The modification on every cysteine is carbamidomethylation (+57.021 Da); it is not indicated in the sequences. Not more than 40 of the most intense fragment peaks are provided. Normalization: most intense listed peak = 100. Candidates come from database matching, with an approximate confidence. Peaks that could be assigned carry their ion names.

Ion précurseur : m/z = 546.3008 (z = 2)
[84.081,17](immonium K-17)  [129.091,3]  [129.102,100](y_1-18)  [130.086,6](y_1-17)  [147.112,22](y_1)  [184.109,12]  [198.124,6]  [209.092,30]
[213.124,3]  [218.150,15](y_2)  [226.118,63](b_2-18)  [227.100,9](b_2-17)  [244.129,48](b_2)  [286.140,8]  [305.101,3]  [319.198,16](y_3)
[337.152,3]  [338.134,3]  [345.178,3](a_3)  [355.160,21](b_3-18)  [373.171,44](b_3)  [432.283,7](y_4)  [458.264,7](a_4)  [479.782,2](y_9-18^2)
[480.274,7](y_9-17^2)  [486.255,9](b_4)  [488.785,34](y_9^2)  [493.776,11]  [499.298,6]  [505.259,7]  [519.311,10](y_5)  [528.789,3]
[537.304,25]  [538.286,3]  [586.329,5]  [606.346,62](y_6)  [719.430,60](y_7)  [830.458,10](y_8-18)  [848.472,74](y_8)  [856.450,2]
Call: DKEISSLTAK - very high, 99%
Formula: C46H82N12O18
Precursor mass error: +0.0 ppm
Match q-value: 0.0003
Protein match: Myosin heavy chain, muscle (PSYICH_LOCUS1747, A0A9P0CBR1)
Order not fixed by the main ion series: none

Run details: Sample from Psylliodes chrysocephalus. Conditions of this sample: material: whole body, adult females (pool of 4). The proteins underwent trypsin digestion. Run on Q Exactive, fragmented with HCD.